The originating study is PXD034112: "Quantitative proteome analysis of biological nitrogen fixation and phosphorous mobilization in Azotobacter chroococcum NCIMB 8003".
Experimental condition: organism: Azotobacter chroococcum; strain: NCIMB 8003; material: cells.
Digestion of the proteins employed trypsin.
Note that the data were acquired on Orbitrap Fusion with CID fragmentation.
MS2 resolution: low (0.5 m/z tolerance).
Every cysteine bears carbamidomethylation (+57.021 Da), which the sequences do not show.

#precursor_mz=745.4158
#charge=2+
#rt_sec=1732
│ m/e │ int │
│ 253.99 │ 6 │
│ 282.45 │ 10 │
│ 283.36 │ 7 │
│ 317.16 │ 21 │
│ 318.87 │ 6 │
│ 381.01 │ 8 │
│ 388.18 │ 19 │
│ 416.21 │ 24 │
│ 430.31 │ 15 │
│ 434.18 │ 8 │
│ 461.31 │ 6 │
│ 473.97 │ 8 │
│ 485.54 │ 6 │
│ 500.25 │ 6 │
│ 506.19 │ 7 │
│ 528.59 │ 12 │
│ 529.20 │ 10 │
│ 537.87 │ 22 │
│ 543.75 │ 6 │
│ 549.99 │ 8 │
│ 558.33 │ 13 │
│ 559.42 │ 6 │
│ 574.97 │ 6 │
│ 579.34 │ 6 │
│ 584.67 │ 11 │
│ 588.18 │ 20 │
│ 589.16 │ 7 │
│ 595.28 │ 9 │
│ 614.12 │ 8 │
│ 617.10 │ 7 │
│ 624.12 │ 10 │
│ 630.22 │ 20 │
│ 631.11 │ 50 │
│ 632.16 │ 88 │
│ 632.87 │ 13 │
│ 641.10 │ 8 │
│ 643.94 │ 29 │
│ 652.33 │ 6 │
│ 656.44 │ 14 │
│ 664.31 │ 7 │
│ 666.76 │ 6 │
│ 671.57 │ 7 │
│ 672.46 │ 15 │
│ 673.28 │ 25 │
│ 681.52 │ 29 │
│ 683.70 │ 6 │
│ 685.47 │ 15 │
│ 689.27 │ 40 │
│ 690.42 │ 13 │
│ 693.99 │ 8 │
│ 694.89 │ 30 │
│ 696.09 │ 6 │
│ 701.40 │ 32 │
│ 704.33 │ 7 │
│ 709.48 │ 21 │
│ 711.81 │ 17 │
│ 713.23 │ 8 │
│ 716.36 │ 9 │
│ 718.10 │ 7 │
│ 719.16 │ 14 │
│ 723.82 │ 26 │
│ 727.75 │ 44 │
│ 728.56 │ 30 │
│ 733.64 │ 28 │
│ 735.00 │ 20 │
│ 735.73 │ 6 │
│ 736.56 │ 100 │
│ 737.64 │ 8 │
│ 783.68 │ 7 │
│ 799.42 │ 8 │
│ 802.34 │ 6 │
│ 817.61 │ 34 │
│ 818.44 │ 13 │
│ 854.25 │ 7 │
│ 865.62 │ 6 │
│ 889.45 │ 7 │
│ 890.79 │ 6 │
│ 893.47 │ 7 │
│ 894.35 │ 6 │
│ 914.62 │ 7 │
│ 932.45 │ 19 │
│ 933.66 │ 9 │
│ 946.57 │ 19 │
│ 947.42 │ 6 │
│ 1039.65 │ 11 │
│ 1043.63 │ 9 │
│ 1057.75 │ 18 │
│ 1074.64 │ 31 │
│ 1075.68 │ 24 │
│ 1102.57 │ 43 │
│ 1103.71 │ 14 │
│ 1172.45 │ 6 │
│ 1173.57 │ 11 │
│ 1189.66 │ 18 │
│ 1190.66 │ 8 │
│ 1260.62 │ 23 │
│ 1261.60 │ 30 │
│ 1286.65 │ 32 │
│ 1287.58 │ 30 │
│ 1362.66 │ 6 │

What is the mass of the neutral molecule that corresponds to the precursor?
M = (m/z − 1.00728) × 2 = 1488.817 Da.

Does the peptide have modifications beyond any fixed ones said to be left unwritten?
Nope.

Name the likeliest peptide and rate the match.
TKADQEKMGIALGK
Probability correct: 0.99

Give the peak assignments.
317.16	y3
388.18	y4 or a4
416.21	b4
537.87	y10^2+
558.33	y6
559.42	y6 M+1
595.28	y11^2+
631.11	y12^2+
643.94	b12^2+
673.28	b6
689.27	y7
690.42	y7 M+1
694.89	y13^2+
736.56	precursor-18^2+
799.42	y8-18
817.61	y8
818.44	y8 M+1
932.45	b8
946.57	y9
947.42	y9 M+1
1074.64	y10
1075.68	y10 M+1
1102.57	b10
1103.71	b10 M+1
1173.57	b11
1189.66	y11
1190.66	y11 M+1
1260.62	y12
1286.65	b12
1287.58	b12 M+1

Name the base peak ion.
The m/z 736.56 peak is precursor-18^2+, meaning the whole peptide after loss of water.